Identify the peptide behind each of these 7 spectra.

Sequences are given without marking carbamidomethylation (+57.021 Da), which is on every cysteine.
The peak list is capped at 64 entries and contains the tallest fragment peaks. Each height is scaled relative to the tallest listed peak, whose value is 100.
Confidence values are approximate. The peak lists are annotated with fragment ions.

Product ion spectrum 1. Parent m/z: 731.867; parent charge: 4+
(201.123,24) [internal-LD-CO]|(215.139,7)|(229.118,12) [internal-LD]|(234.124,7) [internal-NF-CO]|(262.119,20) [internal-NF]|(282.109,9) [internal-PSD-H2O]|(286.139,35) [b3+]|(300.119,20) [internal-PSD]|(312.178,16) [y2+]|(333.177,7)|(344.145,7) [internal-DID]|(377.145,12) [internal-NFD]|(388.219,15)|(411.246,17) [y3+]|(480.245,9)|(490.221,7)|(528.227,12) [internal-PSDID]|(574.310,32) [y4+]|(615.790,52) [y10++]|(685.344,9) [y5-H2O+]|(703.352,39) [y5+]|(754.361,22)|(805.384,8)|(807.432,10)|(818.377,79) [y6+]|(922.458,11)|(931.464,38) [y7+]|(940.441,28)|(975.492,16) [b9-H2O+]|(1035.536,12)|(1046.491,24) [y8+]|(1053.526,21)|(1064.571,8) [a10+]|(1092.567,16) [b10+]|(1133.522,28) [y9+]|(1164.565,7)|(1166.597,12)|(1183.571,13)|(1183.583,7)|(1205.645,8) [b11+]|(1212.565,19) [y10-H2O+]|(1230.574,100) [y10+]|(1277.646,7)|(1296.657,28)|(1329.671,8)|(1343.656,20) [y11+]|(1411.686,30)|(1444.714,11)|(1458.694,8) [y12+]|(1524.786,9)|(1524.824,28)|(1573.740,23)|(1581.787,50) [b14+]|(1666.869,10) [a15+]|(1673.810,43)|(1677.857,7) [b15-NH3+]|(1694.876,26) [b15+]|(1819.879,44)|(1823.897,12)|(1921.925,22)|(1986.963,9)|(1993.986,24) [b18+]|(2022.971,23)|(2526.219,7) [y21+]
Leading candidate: GLDIDDVKHVINFDLPSDIDEYVHR
Estimated confidence: 99%
Backbone bonds with an ion: 15 of 24
Precursor neutral mass: 2923.439 Da
Stretches of unproven order: G1-D3, D5-V10, N12-F13, H24-R25

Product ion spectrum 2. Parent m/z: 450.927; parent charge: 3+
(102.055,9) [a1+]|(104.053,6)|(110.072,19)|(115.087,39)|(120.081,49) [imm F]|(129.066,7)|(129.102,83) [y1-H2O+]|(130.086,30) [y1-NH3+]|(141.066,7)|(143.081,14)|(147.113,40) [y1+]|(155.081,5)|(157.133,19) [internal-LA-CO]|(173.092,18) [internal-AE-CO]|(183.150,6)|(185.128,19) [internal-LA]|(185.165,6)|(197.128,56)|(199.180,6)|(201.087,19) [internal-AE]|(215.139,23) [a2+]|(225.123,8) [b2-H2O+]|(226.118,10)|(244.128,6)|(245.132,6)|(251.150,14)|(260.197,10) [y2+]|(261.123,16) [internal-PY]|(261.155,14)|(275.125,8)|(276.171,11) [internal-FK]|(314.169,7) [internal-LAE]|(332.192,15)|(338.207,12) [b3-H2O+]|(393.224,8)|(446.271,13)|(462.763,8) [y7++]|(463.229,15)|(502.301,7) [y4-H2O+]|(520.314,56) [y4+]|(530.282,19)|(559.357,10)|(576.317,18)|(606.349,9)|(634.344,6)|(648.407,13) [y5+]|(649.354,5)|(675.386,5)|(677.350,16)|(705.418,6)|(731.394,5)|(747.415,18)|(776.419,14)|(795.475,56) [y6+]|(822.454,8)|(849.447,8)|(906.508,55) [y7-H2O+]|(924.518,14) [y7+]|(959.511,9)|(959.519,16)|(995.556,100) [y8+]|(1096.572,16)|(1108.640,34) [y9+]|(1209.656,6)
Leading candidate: ELLAEFKPYIK
Estimated confidence: 99%
Backbone bonds with an ion: 8 of 10
Precursor neutral mass: 1349.759 Da
Stretches of unproven order: E1-L2, P8-Y9

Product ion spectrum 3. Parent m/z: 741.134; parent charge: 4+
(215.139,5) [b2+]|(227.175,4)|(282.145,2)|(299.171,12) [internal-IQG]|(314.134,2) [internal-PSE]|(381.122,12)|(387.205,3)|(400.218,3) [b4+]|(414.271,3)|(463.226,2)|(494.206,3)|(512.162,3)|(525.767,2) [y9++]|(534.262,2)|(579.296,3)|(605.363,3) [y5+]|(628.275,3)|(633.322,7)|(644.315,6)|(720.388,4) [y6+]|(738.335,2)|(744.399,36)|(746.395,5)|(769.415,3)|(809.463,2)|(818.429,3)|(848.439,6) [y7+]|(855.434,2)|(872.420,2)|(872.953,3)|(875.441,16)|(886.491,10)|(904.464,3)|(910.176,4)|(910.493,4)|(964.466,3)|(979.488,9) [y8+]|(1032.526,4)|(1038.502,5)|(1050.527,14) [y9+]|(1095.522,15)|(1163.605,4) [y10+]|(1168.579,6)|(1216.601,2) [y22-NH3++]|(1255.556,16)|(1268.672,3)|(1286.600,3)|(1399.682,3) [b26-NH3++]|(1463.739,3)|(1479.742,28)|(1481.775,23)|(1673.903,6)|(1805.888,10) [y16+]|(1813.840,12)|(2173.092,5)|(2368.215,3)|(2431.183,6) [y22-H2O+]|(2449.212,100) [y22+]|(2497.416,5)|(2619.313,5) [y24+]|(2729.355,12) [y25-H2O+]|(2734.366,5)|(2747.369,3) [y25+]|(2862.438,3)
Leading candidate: TIQGIPSETTKPESLSEIAMQDTQTKK
Estimated confidence: 90%
Backbone bonds with an ion: 11 of 26
Precursor neutral mass: 2960.507 Da
Stretches of unproven order: T1-I2, P6-K11, P12-E17, T23-K27

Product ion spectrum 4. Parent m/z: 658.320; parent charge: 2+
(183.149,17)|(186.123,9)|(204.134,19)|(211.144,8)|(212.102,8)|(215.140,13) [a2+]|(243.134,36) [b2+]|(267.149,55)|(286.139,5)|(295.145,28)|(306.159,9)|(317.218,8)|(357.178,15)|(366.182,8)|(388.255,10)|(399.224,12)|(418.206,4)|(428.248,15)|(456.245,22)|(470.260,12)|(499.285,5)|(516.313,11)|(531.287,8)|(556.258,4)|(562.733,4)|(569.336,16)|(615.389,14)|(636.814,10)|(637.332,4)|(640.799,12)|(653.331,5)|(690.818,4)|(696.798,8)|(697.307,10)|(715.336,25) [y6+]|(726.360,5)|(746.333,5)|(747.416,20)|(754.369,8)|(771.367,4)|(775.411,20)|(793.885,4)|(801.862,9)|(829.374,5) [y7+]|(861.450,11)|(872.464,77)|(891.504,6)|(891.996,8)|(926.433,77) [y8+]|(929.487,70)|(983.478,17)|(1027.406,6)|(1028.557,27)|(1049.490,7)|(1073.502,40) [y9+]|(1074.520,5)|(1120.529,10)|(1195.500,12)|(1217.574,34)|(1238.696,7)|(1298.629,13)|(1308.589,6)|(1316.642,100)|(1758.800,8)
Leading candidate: IEFPNPDQEAR
Estimated confidence: 90%
Backbone bonds with an ion: 4 of 10
Precursor neutral mass: 1314.625 Da
Stretches of unproven order: I1-E2, P6-R11

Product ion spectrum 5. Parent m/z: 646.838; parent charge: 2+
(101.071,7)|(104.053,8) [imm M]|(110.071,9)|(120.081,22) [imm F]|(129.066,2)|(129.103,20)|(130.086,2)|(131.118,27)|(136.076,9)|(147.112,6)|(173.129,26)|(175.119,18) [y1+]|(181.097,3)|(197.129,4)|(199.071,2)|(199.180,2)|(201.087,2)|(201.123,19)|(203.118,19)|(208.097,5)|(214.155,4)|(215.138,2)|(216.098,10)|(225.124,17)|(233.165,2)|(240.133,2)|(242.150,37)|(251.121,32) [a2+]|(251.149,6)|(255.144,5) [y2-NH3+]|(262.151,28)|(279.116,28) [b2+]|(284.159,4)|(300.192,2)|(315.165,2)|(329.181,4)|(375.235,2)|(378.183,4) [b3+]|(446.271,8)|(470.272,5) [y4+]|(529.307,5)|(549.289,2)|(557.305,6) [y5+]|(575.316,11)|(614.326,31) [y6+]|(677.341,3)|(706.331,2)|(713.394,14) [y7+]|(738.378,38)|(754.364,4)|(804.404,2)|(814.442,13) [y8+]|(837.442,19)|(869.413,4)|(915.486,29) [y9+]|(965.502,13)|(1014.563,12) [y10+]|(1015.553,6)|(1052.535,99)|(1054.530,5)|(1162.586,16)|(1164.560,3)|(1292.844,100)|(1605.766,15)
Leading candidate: FMVTTVGSPTPR
Estimated confidence: 99%
Backbone bonds with an ion: 8 of 11
Precursor neutral mass: 1291.661 Da
Stretches of unproven order: F1-M2, P9-P11

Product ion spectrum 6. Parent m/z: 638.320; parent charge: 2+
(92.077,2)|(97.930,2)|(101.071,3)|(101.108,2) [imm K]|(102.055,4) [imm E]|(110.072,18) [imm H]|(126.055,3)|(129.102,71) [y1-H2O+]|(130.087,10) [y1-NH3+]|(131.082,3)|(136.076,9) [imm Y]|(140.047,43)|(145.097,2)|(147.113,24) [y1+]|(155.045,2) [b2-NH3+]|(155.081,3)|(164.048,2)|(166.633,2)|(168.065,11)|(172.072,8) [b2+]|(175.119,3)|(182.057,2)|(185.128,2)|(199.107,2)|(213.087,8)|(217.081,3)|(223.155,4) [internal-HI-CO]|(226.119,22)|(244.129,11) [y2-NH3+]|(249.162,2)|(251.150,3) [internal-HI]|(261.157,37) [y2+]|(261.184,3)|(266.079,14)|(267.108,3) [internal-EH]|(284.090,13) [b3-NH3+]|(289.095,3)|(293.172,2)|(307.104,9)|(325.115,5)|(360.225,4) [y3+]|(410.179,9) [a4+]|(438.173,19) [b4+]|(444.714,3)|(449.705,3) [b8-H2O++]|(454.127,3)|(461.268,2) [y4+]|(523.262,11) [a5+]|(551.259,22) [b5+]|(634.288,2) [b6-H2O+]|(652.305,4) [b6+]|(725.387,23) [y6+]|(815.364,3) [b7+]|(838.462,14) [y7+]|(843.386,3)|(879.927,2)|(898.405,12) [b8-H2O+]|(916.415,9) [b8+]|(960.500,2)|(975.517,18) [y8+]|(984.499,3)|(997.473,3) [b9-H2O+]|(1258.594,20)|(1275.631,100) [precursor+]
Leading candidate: GNEHITYTVNK
Estimated confidence: 99%
Backbone bonds with an ion: 9 of 10
Precursor neutral mass: 1274.625 Da
Stretches of unproven order: G1-N2

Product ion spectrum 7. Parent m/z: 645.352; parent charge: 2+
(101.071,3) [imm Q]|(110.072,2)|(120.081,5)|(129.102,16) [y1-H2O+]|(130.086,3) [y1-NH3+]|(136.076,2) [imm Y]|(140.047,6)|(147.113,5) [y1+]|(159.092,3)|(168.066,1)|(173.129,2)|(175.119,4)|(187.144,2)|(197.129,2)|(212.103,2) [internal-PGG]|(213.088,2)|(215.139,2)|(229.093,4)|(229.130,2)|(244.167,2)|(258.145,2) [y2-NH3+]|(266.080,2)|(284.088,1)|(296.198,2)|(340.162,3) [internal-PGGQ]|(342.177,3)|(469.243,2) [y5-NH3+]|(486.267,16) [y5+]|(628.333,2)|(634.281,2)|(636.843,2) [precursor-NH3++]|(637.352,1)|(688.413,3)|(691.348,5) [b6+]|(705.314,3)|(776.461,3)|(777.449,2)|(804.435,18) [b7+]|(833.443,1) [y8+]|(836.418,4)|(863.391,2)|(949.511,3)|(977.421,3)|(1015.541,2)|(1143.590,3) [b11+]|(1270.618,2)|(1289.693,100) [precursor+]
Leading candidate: SRNVAYLPGGQK
Estimated confidence: 90%
Backbone bonds with an ion: 4 of 11
Precursor neutral mass: 1288.689 Da
Stretches of unproven order: S1-V4, A5-Y6, P8-Q11

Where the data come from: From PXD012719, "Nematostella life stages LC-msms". The biological material was derived from Nematostella vectensis. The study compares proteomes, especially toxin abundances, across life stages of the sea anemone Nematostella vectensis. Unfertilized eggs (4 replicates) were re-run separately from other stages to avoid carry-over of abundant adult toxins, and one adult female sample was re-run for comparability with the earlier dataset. Peptides were generated by digestion with trypsin. The mass spectrometer used for acquisition was Q Exactive. Peaks come from MaxQuant's processed lists, in which most multiply charged fragments are given as 1+.